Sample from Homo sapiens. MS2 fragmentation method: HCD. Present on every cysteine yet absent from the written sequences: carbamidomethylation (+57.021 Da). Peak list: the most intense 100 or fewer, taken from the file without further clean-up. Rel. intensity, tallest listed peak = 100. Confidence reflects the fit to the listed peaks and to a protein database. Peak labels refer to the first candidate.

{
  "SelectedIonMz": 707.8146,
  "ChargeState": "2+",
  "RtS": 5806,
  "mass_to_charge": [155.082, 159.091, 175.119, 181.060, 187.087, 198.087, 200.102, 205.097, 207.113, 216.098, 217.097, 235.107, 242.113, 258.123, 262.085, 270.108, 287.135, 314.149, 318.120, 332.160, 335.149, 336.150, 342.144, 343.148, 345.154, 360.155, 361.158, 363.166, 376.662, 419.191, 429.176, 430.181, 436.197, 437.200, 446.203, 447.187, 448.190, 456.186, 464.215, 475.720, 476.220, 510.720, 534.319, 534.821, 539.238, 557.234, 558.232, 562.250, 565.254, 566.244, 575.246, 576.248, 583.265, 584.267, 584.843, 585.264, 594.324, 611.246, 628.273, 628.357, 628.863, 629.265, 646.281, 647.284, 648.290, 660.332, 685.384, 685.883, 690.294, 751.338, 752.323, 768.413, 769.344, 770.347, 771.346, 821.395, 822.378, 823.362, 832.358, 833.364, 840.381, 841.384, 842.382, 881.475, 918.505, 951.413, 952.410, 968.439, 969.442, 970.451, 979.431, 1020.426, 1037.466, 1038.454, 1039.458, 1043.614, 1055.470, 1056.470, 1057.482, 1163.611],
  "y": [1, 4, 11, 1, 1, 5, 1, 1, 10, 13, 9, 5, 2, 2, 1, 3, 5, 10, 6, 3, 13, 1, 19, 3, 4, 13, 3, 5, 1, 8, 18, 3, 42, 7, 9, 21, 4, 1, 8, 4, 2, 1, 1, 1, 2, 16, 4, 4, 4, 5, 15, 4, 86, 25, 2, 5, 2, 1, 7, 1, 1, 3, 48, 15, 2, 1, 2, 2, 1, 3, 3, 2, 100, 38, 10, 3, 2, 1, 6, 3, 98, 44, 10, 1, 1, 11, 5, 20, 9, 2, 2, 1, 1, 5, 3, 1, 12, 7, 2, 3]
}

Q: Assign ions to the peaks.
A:
y1	175.119
y2	335.149
y3	436.197
y4	583.265
y5	769.344
y6	840.381
y7	968.439
y8	1055.470
b3	360.155
b4	447.187
b5	575.246
b6	646.281
b7	832.358
b8	979.431
y2-NH3	318.120
y4-H2O	565.254
y5-H2O	751.338
y5-NH3	752.323
y5-NH3²⁺	376.662
y6-NH3	823.362
y7-NH3	951.413
y7-H2O²⁺	475.720
y8-H2O	1037.466
y8-NH3	1038.454
b3-H2O	342.144
b4-H2O	429.176
b5-H2O	557.234
b6-H2O	628.273
a3	332.160
a4	419.191
int(SQ-H2O)	198.087
int(QA)	200.102
int(FS-CO)	207.113
int(SQ)	216.098
int(FS-H2O)	217.097
int(FS)	235.107
int(AW)	258.123
int(TC)	262.085
int(SQA)	287.135
int(FSQ-H2O)	345.154
int(FSQ)	363.166
int(TFSQ)	464.215
imm. W	159.091
y2 M+1	336.150
b3-H2O M+1	343.148
b3 M+1	361.158
b4-H2O M+1	430.181
y3 M+1	437.200
b4 M+1	448.190
y7-H2O²⁺ M+1	476.220
b5-H2O M+1	558.232
b5 M+1	576.248
y4 M+1	584.267
b6 M+1	647.284
b6 M+2	648.290
y5 M+1	770.347
y5 M+2	771.346
b7 M+1	833.364
y6 M+1	841.384
y6 M+2	842.382
y7-NH3 M+1	952.410
y7 M+1	969.442
y7 M+2	970.451
y8-NH3 M+1	1039.458
y8 M+1	1056.470
y8 M+2	1057.482

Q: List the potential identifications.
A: [-17.0265]-QTFSQAWFTCR, probability 0.99

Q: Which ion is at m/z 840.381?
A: m/z: 840.381 | Ion: y6 | Description: the last 6 residues (AWFTCR), charge 1+

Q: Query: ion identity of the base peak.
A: At m/z 769.344: y5, corresponding to the last 5 residues (WFTCR), charge 1+.

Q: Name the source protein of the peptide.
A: Bone marrow proteoglycan (PRG2, P13727), residues 116 to 126.